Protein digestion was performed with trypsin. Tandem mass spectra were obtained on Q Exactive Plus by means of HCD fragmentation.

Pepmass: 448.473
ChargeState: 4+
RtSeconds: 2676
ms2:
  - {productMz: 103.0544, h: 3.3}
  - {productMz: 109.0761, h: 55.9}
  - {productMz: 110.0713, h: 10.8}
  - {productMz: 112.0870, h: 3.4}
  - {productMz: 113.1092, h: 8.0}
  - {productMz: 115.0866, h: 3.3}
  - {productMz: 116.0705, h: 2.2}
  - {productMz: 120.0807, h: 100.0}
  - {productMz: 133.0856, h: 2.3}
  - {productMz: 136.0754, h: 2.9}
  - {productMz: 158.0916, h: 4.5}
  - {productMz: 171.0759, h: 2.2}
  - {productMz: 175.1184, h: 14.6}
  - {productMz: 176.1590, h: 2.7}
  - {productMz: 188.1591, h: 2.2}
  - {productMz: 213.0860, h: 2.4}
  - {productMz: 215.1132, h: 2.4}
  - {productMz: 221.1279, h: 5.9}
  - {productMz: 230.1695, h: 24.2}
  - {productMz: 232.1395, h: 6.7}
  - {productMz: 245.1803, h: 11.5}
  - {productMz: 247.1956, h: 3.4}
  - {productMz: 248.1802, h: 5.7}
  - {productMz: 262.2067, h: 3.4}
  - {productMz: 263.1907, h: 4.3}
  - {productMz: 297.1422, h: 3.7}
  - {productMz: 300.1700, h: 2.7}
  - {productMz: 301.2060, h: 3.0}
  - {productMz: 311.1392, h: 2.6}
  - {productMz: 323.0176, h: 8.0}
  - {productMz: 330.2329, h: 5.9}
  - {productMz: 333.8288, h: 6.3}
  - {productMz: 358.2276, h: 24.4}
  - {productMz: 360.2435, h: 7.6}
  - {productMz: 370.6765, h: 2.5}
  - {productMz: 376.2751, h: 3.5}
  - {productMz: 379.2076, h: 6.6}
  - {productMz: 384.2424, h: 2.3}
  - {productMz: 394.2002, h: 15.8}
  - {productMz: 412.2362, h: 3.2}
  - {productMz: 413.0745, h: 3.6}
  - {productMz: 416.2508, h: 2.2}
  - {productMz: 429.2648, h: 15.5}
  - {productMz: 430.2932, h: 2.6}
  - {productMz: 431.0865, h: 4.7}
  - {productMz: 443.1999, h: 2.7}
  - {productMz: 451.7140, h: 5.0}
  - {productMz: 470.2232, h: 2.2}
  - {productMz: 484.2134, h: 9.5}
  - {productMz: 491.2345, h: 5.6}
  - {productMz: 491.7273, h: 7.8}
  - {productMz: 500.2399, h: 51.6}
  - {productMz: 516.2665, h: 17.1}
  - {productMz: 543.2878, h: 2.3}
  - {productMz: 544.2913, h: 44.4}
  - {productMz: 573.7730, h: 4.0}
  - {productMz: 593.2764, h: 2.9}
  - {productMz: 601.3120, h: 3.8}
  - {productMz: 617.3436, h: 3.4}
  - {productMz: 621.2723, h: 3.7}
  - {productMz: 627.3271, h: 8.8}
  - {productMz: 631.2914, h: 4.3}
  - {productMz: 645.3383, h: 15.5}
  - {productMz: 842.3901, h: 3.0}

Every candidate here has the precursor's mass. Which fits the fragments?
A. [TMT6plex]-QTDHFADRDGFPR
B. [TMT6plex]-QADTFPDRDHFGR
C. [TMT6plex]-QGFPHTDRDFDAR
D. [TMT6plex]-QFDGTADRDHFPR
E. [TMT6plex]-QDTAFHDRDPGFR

Option: B; peptide: [TMT6plex]-QADTFPDRDHFGR. Tally of matched b and y ions: 2 for A, 14 for B, 2 for C, 2 for D and 7 for E.

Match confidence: 99%
Fragment annotation: 175.1184 y1; 232.1395 y2; 379.2076 y3; 516.2665 y4; 631.2914 y5; 394.2002 y6(2+); 451.7140 y7(2+); 500.2399 y8(2+); 333.8288 y8(3+); 573.7730 y9(2+); 358.2276 b1; 429.2648 b2; 544.2913 b3; 645.3383 b4; 158.0916 y1-NH3; 215.1132 y2-NH3; 443.1999 y7-NH3(2+); 491.2345 y8-H2O(2+); 491.7273 y8-NH3(2+); 412.2362 b2-NH3; 627.3271 b4-H2O; 330.2329 a1; 617.3436 a4; 213.0860 internal-PD; 484.2134 internal-PDRD; 621.2723 internal-PDRDH; 110.0713 Imm-H; 112.0870 Imm-R-NH3; 120.0807 Imm-F; 230.1695 whole tag